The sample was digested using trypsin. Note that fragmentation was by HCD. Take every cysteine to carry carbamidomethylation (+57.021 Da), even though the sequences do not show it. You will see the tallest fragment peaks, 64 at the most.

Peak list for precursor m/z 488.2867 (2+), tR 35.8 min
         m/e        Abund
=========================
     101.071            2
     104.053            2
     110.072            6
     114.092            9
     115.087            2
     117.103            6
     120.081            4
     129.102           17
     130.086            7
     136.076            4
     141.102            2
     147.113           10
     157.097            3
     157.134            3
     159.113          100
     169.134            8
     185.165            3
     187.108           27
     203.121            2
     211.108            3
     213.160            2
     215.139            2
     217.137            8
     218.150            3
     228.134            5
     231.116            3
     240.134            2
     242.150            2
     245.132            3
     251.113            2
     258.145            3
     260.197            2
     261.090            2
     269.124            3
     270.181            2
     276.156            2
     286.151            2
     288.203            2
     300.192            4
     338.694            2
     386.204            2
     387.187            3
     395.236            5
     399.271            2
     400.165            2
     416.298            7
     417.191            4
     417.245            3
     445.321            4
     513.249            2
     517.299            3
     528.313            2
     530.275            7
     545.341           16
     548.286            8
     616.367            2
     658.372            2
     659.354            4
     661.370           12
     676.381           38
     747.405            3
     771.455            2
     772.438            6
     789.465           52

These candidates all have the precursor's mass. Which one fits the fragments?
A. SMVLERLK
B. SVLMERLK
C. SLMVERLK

B, which is SVLMERLK.

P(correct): 99%
Assigned peaks: {"147.113": "y1", "260.197": "y2", "416.298": "y3", "545.341": "y4", "676.381": "y5", "338.694": "y5^2", "789.465": "y6", "395.236": "y6^2", "187.108": "b2", "300.192": "b3", "129.102": "y1-18", "130.086": "y1-17", "399.271": "y3-17", "528.313": "y4-17", "658.372": "y5-18", "659.354": "y5-17", "771.455": "y6-18", "772.438": "y6-17", "159.113": "a2", "185.165": "VL-28 internal", "213.160": "VL internal", "217.137": "LM-28 internal", "245.132": "LM internal", "261.090": "ME internal", "286.151": "ER internal", "417.191": "MER internal", "530.275": "LMER internal", "104.053": "immonium M"}